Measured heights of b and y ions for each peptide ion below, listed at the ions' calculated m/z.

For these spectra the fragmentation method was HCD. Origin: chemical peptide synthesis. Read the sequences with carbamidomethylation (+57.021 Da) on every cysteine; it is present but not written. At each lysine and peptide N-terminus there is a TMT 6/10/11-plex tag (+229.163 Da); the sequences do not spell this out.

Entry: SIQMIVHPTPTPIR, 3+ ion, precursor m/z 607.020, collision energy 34
<p m="175.119" h="0.09"/> <y1>
<p m="292.182" h="0.04"/> <y5^2>
<p m="317.202" h="0.01"/> <b1>
<p m="385.256" h="0.03"/> <y3>
<p m="391.232" h="0.07"/> <y7^2>
<p m="430.286" h="0.03"/> <b2>
<p m="459.761" h="0.13"/> <y8^2>
<p m="509.296" h="0.01"/> <y9^2>
<p m="519.802" h="0.19"/> <b7^2>
<p m="558.345" h="0.18"/> <b3>
<p m="568.328" h="0.01"/> <b8^2>
<p m="583.356" h="0.26"/> <y5>
<p m="618.852" h="0.04"/> <b9^2>
<p m="667.379" h="0.01"/> <b10^2>
<p m="684.404" h="0.07"/> <y6>
<p m="689.385" h="0.35"/> <b4>
<p m="695.387" h="0.01"/> <y12^2>
<p m="717.902" h="0.03"/> <b11^2>
<p m="781.457" h="1.00"/> <y7>
<p m="802.469" h="0.42"/> <b5>
<p m="822.971" h="0.02"/> <b13^2>
<p m="901.538" h="0.57"/> <b6>
<p m="918.516" h="0.12"/> <y8>
<p m="1017.584" h="0.04"/> <y9>
<p m="1038.597" h="0.06"/> <b7>

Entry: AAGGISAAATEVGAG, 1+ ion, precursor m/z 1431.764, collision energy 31
<p m="301.207" h="0.22"/> <b1>
<p m="303.166" h="0.02"/> <y4>
<p m="372.244" h="0.26"/> <b2>
<p m="429.266" h="0.14"/> <b3>
<p m="486.287" h="0.34"/> <b4>
<p m="599.371" h="0.57"/> <b5>
<p m="686.403" h="0.54"/> <b6>
<p m="757.441" h="0.73"/> <b7>
<p m="828.478" h="1.00"/> <b8>
<p m="899.515" h="0.77"/> <b9>
<p m="1000.562" h="0.42"/> <b10>
<p m="1129.605" h="0.85"/> <b11>
<p m="1228.673" h="0.49"/> <b12>
<p m="1285.695" h="0.24"/> <b13>
<p m="1356.732" h="0.18"/> <b14>

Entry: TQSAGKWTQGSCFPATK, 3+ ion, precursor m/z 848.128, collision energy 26
<p m="331.218" h="0.14"/> <b1>
<p m="376.276" h="0.16"/> <y1>
<p m="477.323" h="0.14"/> <y2>
<p m="516.316" h="0.16"/> <b6^2>
<p m="609.356" h="0.32"/> <b7^2>
<p m="645.413" h="0.79"/> <y4>
<p m="659.880" h="0.29"/> <b8^2>
<p m="723.909" h="0.38"/> <b9^2>
<p m="752.420" h="0.19"/> <b10^2>
<p m="792.482" h="0.21"/> <y5>
<p m="795.936" h="0.22"/> <b11^2>
<p m="875.951" h="0.56"/> <b12^2>
<p m="949.485" h="1.00"/> <b13^2>
<p m="952.512" h="0.13"/> <y6>
<p m="1033.530" h="0.13"/> <b15^2>
<p m="1042.554" h="0.13"/> <y15^2>
<p m="1096.566" h="0.17"/> <y8>
<p m="1106.583" h="0.10"/> <y16^2>

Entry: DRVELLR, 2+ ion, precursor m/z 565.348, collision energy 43
<p m="175.119" h="1.00"/> <y1>
<p m="288.203" h="0.04"/> <y2>
<p m="345.197" h="0.14"/> <b1>
<p m="365.208" h="0.18"/> <b4^2>
<p m="393.253" h="0.18"/> <y6^2>
<p m="401.287" h="0.14"/> <y3>
<p m="421.750" h="0.07"/> <b5^2>
<p m="478.292" h="0.07"/> <b6^2>
<p m="501.298" h="0.06"/> <b2>
<p m="530.330" h="0.06"/> <y4>
<p m="629.398" h="0.11"/> <y5>
<p m="729.409" h="0.13"/> <b4>
<p m="785.499" h="0.03"/> <y6>
<p m="842.493" h="0.06"/> <b5>

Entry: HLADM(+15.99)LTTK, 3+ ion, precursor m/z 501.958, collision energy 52
<p m="184.118" h="0.09"/> <b1^2>
<p m="240.660" h="0.13"/> <b2^2>
<p m="276.179" h="0.07"/> <b3^2>
<p m="333.692" h="0.32"/> <b4^2>
<p m="367.229" h="1.00"/> <b1>
<p m="376.276" h="0.23"/> <y1>
<p m="477.323" h="0.17"/> <y2>
<p m="480.313" h="0.17"/> <b2>
<p m="551.350" h="0.06"/> <b3>
<p m="578.371" h="0.08"/> <y3>
<p m="666.377" h="0.18"/> <b4>

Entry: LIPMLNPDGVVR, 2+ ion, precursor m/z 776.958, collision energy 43
<p m="175.119" h="0.29"/> <y1>
<p m="274.187" h="0.04"/> <y2>
<p m="343.254" h="1.00"/> <b1>
<p m="373.256" h="0.01"/> <y3>
<p m="430.277" h="0.72"/> <y4>
<p m="456.338" h="0.33"/> <b2>
<p m="553.391" h="0.01"/> <b3>
<p m="642.357" h="0.06"/> <y6>
<p m="684.432" h="0.06"/> <b4>
<p m="756.400" h="0.02"/> <y7>
<p m="797.516" h="0.02"/> <b5>
<p m="869.484" h="0.02"/> <y8>
<p m="911.559" h="0.02"/> <b6>
<p m="1000.524" h="0.01"/> <y9>
<p m="1097.577" h="0.11"/> <y10>
<p m="1210.661" h="0.02"/> <y11>

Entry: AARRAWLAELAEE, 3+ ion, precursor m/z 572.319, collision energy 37
<p m="148.060" h="0.23"/> <y1>
<p m="277.103" h="0.03"/> <y2>
<p m="301.207" h="0.02"/> <b1>
<p m="342.727" h="0.02"/> <b4^2>
<p m="348.140" h="0.01"/> <y3>
<p m="471.285" h="0.03"/> <b6^2>
<p m="527.827" h="0.04"/> <b7^2>
<p m="563.346" h="0.08"/> <b8^2>
<p m="627.867" h="1.00"/> <b9^2>
<p m="684.409" h="0.35"/> <b10^2>
<p m="719.928" h="0.28"/> <b11^2>
<p m="784.449" h="0.11"/> <b12^2>

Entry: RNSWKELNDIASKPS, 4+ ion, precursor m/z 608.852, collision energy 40
<p m="203.103" h="0.21"/> <y2>
<p m="294.177" h="0.01"/> <b3^2>
<p m="420.580" h="0.08"/> <b6^3>
<p m="458.275" h="0.03"/> <b7^3>
<p m="496.289" h="0.04"/> <b8^3>
<p m="534.632" h="1.00"/> <b9^3>
<p m="560.361" h="0.04"/> <y3>
<p m="565.845" h="0.01"/> <b5^2>
<p m="572.326" h="0.08"/> <b10^3>
<p m="587.346" h="0.02"/> <b3>
<p m="596.005" h="0.06"/> <b11^3>
<p m="616.021" h="0.01"/> <y12^3>
<p m="625.016" h="0.02"/> <b12^3>
<p m="630.367" h="0.05"/> <b6^2>
<p m="647.393" h="0.12"/> <y4>
<p m="686.909" h="0.03"/> <b7^2>
<p m="718.430" h="0.15"/> <y5>
<p m="743.930" h="0.03"/> <b8^2>
<p m="744.102" h="0.04"/> <b13^3>
<p m="801.444" h="0.19"/> <b9^2>
<p m="831.514" h="0.03"/> <y6>
<p m="857.986" h="0.03"/> <b10^2>
<p m="893.504" h="0.02"/> <b11^2>
<p m="937.020" h="0.02"/> <b12^2>
<p m="946.541" h="0.02"/> <y7>
<p m="1060.584" h="0.01"/> <y8>

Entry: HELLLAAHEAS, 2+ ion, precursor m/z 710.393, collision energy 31
<p m="106.050" h="0.03"/> <y1>
<p m="306.130" h="0.02"/> <y3>
<p m="367.229" h="0.07"/> <b1>
<p m="418.266" h="0.25"/> <b5^2>
<p m="443.188" h="0.27"/> <y4>
<p m="453.784" h="0.32"/> <b6^2>
<p m="489.303" h="0.11"/> <b7^2>
<p m="496.272" h="0.10"/> <b2>
<p m="514.226" h="0.08"/> <y5>
<p m="557.832" h="0.58"/> <b8^2>
<p m="585.263" h="0.05"/> <y6>
<p m="609.356" h="0.30"/> <b3>
<p m="622.353" h="1.00"/> <b9^2>
<p m="657.872" h="0.48"/> <b10^2>
<p m="698.347" h="0.03"/> <y7>
<p m="722.440" h="0.28"/> <b4>
<p m="835.524" h="0.29"/> <b5>
<p m="906.561" h="0.44"/> <b6>
<p m="977.598" h="0.77"/> <b7>

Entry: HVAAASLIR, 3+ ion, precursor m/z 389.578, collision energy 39
<p m="175.119" h="0.18"/> <y1>
<p m="184.118" h="0.10"/> <b1^2>
<p m="233.652" h="0.10"/> <b2^2>
<p m="269.171" h="0.09"/> <b3^2>
<p m="288.203" h="0.06"/> <y2>
<p m="304.690" h="0.02"/> <b4^2>
<p m="367.229" h="1.00"/> <b1>
<p m="401.287" h="0.05"/> <y3>
<p m="466.298" h="0.15"/> <b2>
<p m="488.319" h="0.14"/> <y4>
<p m="537.335" h="0.07"/> <b3>
<p m="559.356" h="0.11"/> <y5>
<p m="608.372" h="0.02"/> <b4>
<p m="630.393" h="0.11"/> <y6>
<p m="701.430" h="0.05"/> <y7>

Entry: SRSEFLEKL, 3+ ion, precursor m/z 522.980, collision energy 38
<p m="132.102" h="0.10"/> <y1>
<p m="237.155" h="0.31"/> <b2^2>
<p m="280.671" h="0.13"/> <b3^2>
<p m="317.202" h="0.04"/> <b1>
<p m="345.193" h="0.92"/> <b4^2>
<p m="366.247" h="0.02"/> <y4^2>
<p m="418.727" h="0.24"/> <b5^2>
<p m="473.303" h="0.03"/> <b2>
<p m="475.269" h="0.28"/> <b6^2>
<p m="489.360" h="1.00"/> <y2>
<p m="539.790" h="0.53"/> <b7^2>
<p m="560.335" h="0.03"/> <b3>
<p m="618.402" h="0.93"/> <y3>
<p m="625.869" h="0.07"/> <y8^2>
<p m="689.378" h="0.08"/> <b4>
<p m="718.419" h="0.02"/> <b8^2>
<p m="731.486" h="0.39"/> <y4>
<p m="836.446" h="0.06"/> <b5>
<p m="878.555" h="0.20"/> <y5>
<p m="949.530" h="0.05"/> <b6>
<p m="1007.597" h="0.03"/> <y6>
<p m="1078.573" h="0.11"/> <b7>
<p m="1094.630" h="0.05"/> <y7>

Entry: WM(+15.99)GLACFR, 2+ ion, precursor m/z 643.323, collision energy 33
<p m="175.119" h="1.00"/> <y1>
<p m="322.187" h="0.24"/> <y2>
<p m="416.250" h="0.88"/> <b1>
<p m="482.218" h="0.09"/> <y3>
<p m="553.255" h="0.08"/> <y4>
<p m="563.285" h="0.11"/> <b2>
<p m="620.306" h="0.17"/> <b3>
<p m="666.339" h="0.10"/> <y5>
<p m="723.361" h="0.41"/> <y6>
<p m="733.390" h="0.23"/> <b4>
<p m="804.428" h="0.31"/> <b5>
<p m="870.396" h="0.17"/> <y7>
<p m="964.458" h="0.17"/> <b6>

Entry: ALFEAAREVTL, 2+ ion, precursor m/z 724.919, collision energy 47
<p m="132.102" h="0.08"/> <y1>
<p m="233.150" h="0.14"/> <y2>
<p m="301.207" h="1.00"/> <b1>
<p m="414.291" h="0.75"/> <b2>
<p m="494.793" h="0.14"/> <b7^2>
<p m="559.314" h="0.06"/> <b8^2>
<p m="561.360" h="0.57"/> <b3>
<p m="617.362" h="0.06"/> <y5>
<p m="688.399" h="0.07"/> <y6>
<p m="690.402" h="0.98"/> <b4>
<p m="759.436" h="0.19"/> <y7>
<p m="761.440" h="0.51"/> <b5>
<p m="832.477" h="0.22"/> <b6>
<p m="888.479" h="0.06"/> <y8>
<p m="1035.547" h="0.14"/> <y9>
<p m="1117.620" h="0.02"/> <b8>
<p m="1148.631" h="0.05"/> <y10>

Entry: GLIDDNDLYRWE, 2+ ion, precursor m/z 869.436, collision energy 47
<p m="287.192" h="0.94"/> <b1>
<p m="334.140" h="0.13"/> <y2>
<p m="400.276" h="1.00"/> <b2>
<p m="490.241" h="0.13"/> <y3>
<p m="513.360" h="0.44"/> <b3>
<p m="628.387" h="0.63"/> <b4>
<p m="653.304" h="0.12"/> <y4>
<p m="743.414" h="0.66"/> <b5>
<p m="766.388" h="0.57"/> <y5>
<p m="857.457" h="0.16"/> <b6>
<p m="881.415" h="0.04"/> <y6>
<p m="972.484" h="0.93"/> <b7>
<p m="995.458" h="0.24"/> <y7>
<p m="1085.568" h="0.05"/> <b8>
<p m="1110.485" h="0.11"/> <y8>
<p m="1225.512" h="0.03"/> <y9>
<p m="1248.631" h="0.03"/> <b9>